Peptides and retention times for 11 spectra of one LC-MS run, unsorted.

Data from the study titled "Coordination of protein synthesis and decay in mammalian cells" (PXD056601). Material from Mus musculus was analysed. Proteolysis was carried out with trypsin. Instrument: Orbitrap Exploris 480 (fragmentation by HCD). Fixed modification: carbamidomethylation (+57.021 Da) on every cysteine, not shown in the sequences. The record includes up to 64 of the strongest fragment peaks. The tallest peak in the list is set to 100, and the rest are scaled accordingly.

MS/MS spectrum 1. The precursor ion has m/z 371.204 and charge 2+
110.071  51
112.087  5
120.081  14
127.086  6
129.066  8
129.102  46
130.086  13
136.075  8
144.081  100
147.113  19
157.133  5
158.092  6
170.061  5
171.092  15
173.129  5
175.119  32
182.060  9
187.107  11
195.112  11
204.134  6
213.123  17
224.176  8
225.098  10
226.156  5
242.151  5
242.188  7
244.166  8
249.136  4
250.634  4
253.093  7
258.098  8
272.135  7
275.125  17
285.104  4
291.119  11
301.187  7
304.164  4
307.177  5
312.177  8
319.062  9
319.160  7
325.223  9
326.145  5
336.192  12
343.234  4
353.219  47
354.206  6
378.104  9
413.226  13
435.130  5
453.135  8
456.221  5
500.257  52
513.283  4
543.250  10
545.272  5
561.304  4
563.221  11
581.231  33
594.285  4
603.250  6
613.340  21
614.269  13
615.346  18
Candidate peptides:
1. GALSTHR, 98%
Fragment ions: imm. H (110.07); imm. R-NH3 (112.09); b2 (129.07); y1-NH3 (158.09); y1 (175.12); b3 (242.15); y4^2 (250.63); y5^2 (307.18); y2 (312.18); int(STH) (326.15); y3 (413.23); y4 (500.26); y5 (613.34)
Recorded at 30.1 min

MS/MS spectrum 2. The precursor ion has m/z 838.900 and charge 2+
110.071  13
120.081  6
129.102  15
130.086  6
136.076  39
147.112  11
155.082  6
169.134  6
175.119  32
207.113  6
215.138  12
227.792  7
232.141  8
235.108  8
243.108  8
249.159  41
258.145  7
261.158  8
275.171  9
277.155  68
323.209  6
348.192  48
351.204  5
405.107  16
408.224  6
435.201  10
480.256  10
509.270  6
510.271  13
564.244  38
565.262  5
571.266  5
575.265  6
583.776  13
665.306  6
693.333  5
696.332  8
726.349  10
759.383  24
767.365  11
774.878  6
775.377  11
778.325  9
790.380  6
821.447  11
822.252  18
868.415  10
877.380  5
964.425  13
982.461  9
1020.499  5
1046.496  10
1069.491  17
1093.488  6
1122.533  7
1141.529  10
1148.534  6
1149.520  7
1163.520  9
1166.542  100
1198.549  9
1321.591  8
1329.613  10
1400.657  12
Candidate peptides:
1. IYAYPSNTASETGFR, 99%
Fragment ions: imm. F (120.08); imm. Y (136.08); y1 (175.12); int(YA-CO) (207.11); int(YA) (235.11); a2 (249.16); b2 (277.16); b3 (348.19); y4 (480.26); y11-NH3^2 (575.27); y11^2 (583.78); y12^2 (665.31); y6 (696.33); y7 (767.37); y8 (868.42); y9 (982.46); y10 (1069.49); y11-H2O (1148.53); y11-NH3 (1149.52); y11 (1166.54); y12 (1329.61); y13 (1400.66)
Recorded at 80.9 min

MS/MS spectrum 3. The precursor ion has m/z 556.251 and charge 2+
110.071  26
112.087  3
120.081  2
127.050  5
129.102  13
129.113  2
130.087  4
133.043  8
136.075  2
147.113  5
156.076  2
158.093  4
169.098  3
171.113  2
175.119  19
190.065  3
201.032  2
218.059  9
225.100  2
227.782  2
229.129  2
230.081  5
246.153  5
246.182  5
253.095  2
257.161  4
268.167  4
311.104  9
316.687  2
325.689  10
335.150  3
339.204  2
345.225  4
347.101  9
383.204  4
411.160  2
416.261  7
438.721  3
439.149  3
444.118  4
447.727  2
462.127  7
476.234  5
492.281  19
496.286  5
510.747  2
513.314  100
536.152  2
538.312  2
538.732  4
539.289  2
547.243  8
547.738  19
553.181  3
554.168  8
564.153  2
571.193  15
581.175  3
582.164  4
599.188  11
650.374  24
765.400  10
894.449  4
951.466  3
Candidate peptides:
1. CGEDHPAVAR, 99%
Fragment ions: imm. H (110.07); imm. R-NH3 (112.09); imm. R (129.11); a1 (133.04); y1-NH3 (158.09); int(PA) (169.10); int(AV) (171.11); y1 (175.12); a2 (190.07); b2 (218.06); int(DH-CO) (225.10); y2-NH3 (229.13); y2 (246.15); int(DH) (253.10); y5^2 (257.16); int(PAV) (268.17); y6^2 (325.69); int(PAVA) (339.20); y3 (345.23); b3 (347.10); y7^2 (383.20); y4 (416.26); y8-H2O^2 (438.72); b4-H2O (444.12); y8^2 (447.73); b4 (462.13); y9^2 (476.23); y5-NH3 (496.29); y5 (513.31); precursor-H2O^2 (547.24); precursor-NH3^2 (547.74); a5 (571.19); b5-H2O (581.18); b5 (599.19); y6 (650.37); y7 (765.40); y8 (894.45); y9 (951.47)
Recorded at 34.4 min

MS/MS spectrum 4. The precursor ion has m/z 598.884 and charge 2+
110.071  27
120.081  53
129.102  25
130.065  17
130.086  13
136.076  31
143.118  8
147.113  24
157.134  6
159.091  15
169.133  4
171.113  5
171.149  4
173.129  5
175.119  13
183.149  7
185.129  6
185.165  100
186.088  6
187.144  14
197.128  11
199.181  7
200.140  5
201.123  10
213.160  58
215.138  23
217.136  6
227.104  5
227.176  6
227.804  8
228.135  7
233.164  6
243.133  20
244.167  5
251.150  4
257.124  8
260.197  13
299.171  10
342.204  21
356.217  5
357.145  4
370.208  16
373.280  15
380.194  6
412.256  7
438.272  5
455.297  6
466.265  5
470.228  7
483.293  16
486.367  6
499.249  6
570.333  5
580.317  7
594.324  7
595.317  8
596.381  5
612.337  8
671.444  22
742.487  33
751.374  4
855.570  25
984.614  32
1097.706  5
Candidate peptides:
1. VLELAANILIK, 99%
Fragment ions: y1-H2O (129.10); y1-NH3 (130.09); y1 (147.11); int(LA-CO) (157.13); int(LA) (185.13); a2 (185.17); int(AN) (186.09); int(IL-CO) (199.18); int(NI-CO) (200.14); b2 (213.16); int(LE-CO) (215.14); int(IL) (227.18); int(NI) (228.14); int(LE) (243.13); int(AAN) (257.12); y2 (260.20); int(ANI) (299.17); b3 (342.20); int(LEL) (356.22); int(LAAN) (370.21); y3 (373.28); int(ANIL) (412.26); y4 (486.37); y6 (671.44); y7 (742.49); y8 (855.57); y9 (984.61); y10 (1097.71)
Recorded at 118.9 min

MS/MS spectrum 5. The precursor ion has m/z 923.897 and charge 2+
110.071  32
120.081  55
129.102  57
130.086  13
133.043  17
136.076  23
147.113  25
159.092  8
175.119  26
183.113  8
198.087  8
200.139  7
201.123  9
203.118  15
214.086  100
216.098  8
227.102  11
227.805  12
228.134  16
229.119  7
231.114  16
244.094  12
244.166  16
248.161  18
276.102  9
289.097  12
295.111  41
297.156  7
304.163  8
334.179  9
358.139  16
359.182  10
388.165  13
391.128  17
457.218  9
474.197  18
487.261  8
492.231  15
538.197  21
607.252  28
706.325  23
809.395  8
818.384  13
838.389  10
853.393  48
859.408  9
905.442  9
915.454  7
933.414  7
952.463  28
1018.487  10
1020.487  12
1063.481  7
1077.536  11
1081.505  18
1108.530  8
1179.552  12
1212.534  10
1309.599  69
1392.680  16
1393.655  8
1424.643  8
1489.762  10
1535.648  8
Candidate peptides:
1. FM(+15.99)QDPMEVFVDDETK, 99%
Fragment ions: imm. F (120.08); y1-H2O (129.10); y1-NH3 (130.09); y1 (147.11); b2-CH4SO (231.11); y2 (248.16); b2 (295.11); int(M(+15.99)QD) (391.13); b4-CH4SO (474.20); y4 (492.23); b4 (538.20); y5 (607.25); y6 (706.33); y7 (853.39); y8 (952.46); y9 (1081.51); y10 (1212.53); y11 (1309.60); y13-NH3 (1535.65)
Recorded at 111.7 min

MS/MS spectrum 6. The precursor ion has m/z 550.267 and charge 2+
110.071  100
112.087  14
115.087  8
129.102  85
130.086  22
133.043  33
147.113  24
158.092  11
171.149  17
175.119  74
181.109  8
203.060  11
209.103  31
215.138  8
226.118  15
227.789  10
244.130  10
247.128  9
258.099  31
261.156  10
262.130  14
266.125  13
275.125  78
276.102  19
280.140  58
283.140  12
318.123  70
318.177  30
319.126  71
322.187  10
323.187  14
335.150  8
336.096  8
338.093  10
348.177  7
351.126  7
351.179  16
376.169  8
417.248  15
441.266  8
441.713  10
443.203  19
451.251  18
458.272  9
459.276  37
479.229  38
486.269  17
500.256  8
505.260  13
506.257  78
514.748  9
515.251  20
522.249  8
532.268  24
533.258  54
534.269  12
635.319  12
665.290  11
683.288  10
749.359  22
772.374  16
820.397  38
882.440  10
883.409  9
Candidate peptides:
1. AAHACATVGNK, 99%
Fragment ions: imm. H (110.07); a2 (115.09); y1-H2O (129.10); y1-NH3 (130.09); imm. C(cam) (133.04); y1 (147.11); y2-NH3 (244.13); y2 (261.16); b3-H2O (262.13); b3 (280.14); y3 (318.18); b4 (351.18); y4 (417.25); y9^2 (479.23); y10^2 (514.75); b7-H2O (665.29); b7 (683.29); y7 (749.36); y8 (820.40)
Recorded at 29.7 min

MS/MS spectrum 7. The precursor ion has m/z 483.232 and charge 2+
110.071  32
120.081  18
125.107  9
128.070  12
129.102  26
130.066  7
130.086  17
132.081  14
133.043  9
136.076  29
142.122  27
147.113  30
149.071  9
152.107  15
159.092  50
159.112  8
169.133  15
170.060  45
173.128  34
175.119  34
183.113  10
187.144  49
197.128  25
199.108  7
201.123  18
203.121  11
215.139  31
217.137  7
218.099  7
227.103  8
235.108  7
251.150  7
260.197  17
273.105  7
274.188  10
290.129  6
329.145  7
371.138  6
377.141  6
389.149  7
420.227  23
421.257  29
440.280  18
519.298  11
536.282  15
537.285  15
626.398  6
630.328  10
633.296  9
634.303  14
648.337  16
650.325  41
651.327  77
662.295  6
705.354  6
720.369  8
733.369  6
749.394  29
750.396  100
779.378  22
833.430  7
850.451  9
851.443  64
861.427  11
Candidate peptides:
1. WMEVCLK, 99%
Fragment ions: y1-H2O (129.10); y1-NH3 (130.09); imm. C(cam) (133.04); y1 (147.11); imm. W (159.09); y2 (260.20); a2 (290.13); y3 (420.23); y4 (519.30); y5-H2O (630.33); y5 (648.34); y6 (779.38)
Recorded at 89.5 min

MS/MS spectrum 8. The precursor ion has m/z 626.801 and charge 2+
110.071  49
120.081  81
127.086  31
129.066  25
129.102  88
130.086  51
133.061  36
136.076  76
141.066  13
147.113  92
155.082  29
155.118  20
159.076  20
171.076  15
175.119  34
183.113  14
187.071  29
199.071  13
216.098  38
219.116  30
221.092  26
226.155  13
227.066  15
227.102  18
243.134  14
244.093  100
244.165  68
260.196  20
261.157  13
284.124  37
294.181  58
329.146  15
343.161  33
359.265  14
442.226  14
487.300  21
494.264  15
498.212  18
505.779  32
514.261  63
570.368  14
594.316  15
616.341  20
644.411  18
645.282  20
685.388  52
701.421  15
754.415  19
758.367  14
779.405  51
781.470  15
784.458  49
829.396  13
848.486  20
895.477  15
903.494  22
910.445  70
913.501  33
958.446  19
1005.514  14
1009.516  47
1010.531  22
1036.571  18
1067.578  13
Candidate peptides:
1. DQVMYEALQR, 99%
Fragment ions: imm. Y (136.08); y1 (175.12); a2 (216.10); b2-NH3 (227.07); b2 (244.09); b3 (343.16); int(EALQ) (442.23); y4 (487.30); y5 (616.34); y6 (779.41); y7 (910.45); y8 (1009.52)
Another precursor seems to contribute: M(+15.99)VNHFIAEFK/2 at m/z 626.31, with y1 (147.11); y2 (294.18); y4 (494.26); b4 (498.21); b5 (645.28); y6 (754.42); b6 (758.37); b8 (958.45); y8 (1005.51)
Recorded at 81.7 min

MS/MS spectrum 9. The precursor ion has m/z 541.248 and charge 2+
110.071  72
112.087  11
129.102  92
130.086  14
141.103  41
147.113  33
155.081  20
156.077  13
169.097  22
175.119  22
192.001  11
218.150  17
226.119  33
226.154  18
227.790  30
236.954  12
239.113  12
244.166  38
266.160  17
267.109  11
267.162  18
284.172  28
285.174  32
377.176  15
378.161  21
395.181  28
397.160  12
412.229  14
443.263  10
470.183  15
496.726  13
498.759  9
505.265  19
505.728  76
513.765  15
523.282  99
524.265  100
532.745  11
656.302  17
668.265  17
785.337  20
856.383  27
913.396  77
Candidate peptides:
1. APGAEDEGHAK, 99%
Fragment ions: imm. H (110.07); y1-H2O (129.10); y1-NH3 (130.09); a2 (141.10); y1 (147.11); b2 (169.10); y2 (218.15); b3 (226.12); y4 (412.23); y10-H2O^2 (496.73); y10^2 (505.73); precursor-NH3^2 (532.75); y6 (656.30); y7 (785.34); y8 (856.38); y9 (913.40)
Recorded at 28.1 min

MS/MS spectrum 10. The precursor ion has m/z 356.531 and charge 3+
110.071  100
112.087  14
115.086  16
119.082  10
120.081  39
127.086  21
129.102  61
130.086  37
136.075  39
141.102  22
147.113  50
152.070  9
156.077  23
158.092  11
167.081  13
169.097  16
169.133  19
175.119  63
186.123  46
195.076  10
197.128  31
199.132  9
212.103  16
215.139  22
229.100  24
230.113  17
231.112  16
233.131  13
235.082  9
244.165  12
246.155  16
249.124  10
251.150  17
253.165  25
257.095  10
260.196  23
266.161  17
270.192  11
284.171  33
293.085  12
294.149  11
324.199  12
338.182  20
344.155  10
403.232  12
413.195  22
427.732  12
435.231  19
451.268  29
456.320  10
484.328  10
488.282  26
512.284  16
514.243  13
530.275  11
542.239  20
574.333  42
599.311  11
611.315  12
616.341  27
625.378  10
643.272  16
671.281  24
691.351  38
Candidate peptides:
1. TQNVLDLHK, 99%
Fragment ions: imm. H (110.07); y1-H2O (129.10); y1-NH3 (130.09); y1 (147.11); y3^2 (199.13); b2-H2O (212.10); b2 (230.11); y2-H2O (266.16); y2 (284.17); b3 (344.16); y4 (512.28)
Recorded at 59.9 min

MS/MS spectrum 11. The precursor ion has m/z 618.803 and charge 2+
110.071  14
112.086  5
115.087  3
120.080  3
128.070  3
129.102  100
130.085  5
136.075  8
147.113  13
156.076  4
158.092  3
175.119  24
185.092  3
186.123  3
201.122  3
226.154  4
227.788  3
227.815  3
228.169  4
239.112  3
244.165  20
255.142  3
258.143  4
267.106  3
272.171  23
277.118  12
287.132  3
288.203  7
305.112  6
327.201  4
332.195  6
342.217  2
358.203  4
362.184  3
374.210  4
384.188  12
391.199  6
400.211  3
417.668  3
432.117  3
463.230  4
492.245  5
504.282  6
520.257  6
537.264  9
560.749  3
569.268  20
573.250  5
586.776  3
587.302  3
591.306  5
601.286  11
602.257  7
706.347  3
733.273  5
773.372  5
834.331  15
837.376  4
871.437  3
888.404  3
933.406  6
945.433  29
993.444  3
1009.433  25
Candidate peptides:
1. VKGDMDVTM(+15.99)PK, 99%
Fragment ions: y1-H2O (129.10); y1-NH3 (130.09); y1 (147.11); y2-H2O (226.15); b2 (228.17); y2 (244.17); y3-CH4SO (327.20); y3 (391.20); b4 (400.21); y4 (492.25); y10-CH4SO^2 (537.26); y10-NH3^2 (560.75); y10^2 (569.27); y5 (591.31); y6 (706.35); y7 (837.38); y8-CH4SO (888.40); y9-CH4SO (945.43); b9 (993.44); y9 (1009.43)
Recorded at 46.4 min